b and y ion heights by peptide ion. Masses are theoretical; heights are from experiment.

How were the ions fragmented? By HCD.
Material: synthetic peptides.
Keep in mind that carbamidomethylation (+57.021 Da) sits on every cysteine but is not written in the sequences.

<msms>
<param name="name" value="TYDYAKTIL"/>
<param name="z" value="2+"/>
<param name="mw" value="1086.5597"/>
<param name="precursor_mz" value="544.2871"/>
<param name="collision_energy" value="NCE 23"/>
<mass>986.519 956.472 843.388 823.456 742.341 708.429 614.246 545.366 543.209 493.763 478.740 474.329 422.198 380.145 265.118 245.186 132.102</mass>
<height>60 190 180 999 40 210 40 150 30 50 30 70 10 220 519 30 210</height>
<label>"y8" "b8" "b7" "y7" "b6" "y6" "b5" "y5" "b4" "y8++" "b8++" "y4" "b7++" "b3" "b2" "y2" "y1"</label>
</msms>

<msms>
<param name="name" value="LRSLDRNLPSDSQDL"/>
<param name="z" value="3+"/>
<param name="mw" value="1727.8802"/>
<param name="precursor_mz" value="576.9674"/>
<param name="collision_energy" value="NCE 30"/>
<mass>799.400 741.887 741.437 677.857 634.341 585.336 576.828 533.312 484.785 428.243 371.222 270.192 247.129 132.102</mass>
<height>939 579 40 360 999 110 340 50 330 90 10 10 400 350</height>
<label>"b14++" "b13++" "b6" "b12++" "b11++" "b5" "b10++" "b9++" "b8++" "b7++" "b6++" "b2" "y2" "y1"</label>
</msms>

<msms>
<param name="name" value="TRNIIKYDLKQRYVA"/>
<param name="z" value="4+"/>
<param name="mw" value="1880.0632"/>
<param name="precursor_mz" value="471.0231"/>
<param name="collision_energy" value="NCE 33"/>
<mass>1155.616 1004.552 992.552 877.525 765.449 764.441 726.462 698.901 642.359 636.346 623.369 598.367 598.012 578.311 564.990 559.322 510.635 508.288 502.780 496.780 485.283 445.266 439.266 428.575 382.724 372.199 363.735 299.687 258.156 243.145 189.123</mass>
<height>50 20 60 60 70 150 120 50 519 719 50 669 80 240 80 80 110 150 999 60 859 100 549 20 200 360 20 10 50 30 40</height>
<label>"y9" "b8" "y8" "y7" "b12++" "y6" "b6" "y11++" "y10++" "y5" "b10++" "b5" "b14+++" "y9++" "b13+++" "b9++" "b12+++" "y4" "b8++" "y8++" "b4" "b7++" "y7++" "y10+++" "y6++" "b3" "b6++" "b5++" "b2" "b4++" "y2"</label>
</msms>

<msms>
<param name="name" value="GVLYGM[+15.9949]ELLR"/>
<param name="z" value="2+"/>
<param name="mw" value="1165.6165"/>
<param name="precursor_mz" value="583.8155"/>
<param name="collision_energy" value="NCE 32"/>
<mass>1010.534 897.450 879.428 734.387 677.365 530.330 505.771 449.229 401.287 367.697 339.186 288.203 270.181 175.119 157.097</mass>
<height>210 739 10 999 100 140 100 240 110 20 30 120 559 170 430</height>
<label>"y8" "y7" "b8" "y6" "y5" "y4" "y8++" "y7++" "y3" "y6++" "y5++" "y2" "b3" "y1" "b2"</label>
</msms>

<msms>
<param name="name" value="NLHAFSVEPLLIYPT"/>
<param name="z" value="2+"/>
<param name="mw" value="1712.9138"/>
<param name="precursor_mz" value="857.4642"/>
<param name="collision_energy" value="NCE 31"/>
<mass>1497.810 1334.747 1221.663 1108.579 898.442 769.399 670.331 611.335 583.299 554.793 498.251 436.230 380.182 228.134 217.118</mass>
<height>100 160 260 370 330 170 60 220 70 200 200 60 280 160 999</height>
<label>"b13" "b12" "b11" "b10" "b8" "b7" "b6" "b11++" "b5" "b10++" "b9++" "b4" "y3" "b2" "y2"</label>
</msms>